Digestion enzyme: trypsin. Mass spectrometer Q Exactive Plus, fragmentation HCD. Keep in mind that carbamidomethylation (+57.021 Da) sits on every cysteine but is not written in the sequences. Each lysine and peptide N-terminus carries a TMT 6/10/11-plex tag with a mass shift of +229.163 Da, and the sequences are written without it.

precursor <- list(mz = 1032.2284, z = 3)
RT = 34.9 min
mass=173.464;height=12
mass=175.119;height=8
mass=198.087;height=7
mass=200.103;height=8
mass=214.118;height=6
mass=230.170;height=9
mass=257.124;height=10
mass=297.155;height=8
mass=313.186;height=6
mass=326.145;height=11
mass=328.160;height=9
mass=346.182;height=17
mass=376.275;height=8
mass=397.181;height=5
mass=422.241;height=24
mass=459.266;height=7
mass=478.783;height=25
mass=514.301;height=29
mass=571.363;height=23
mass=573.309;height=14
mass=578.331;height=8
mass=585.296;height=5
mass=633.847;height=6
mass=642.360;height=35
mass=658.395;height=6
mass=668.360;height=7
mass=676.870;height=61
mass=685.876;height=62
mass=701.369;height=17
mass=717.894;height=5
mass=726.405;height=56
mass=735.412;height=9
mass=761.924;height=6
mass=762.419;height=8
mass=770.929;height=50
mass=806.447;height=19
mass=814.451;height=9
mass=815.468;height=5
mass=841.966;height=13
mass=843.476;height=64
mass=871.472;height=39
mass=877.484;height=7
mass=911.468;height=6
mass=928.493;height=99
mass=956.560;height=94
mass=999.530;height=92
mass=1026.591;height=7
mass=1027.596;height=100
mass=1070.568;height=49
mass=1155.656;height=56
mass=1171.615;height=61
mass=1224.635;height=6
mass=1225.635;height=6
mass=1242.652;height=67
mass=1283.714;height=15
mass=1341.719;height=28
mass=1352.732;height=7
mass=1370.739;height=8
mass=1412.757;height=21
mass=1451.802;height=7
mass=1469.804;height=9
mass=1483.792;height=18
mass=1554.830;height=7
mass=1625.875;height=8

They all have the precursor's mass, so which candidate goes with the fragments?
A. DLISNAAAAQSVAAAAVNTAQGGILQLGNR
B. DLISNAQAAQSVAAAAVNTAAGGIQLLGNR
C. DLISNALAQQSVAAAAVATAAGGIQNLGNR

Answer C: DLISNALAQQSVAAAAVATAAGGIQNLGNR.

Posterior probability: 99%
Peak labels: y_1 175.119, int(AQ) 200.103, int(AAA) 214.118, intact tag 230.170, int(QQ) 257.124, int(LAQ) 313.186, int(AQQ) 328.160, y_3 346.182, y_4 459.266, b_3 571.363, y_5 573.309, b_4 658.395, y_6 701.369, y_7 814.451, b_6 843.476, y_8 871.472, y_9-NH3 911.468, y_9 928.493, b_7 956.560, y_10 999.530, b_8 1027.596, y_11 1070.568, b_9 1155.656, y_12 1171.615, y_13-H2O 1224.635, y_13-NH3 1225.635, y_13 1242.652, b_10 1283.714, y_14 1341.719, b_11-H2O 1352.732, b_11 1370.739, y_15 1412.757, b_12-H2O 1451.802, b_12 1469.804, y_16 1483.792, y_17 1554.830, y_18 1625.875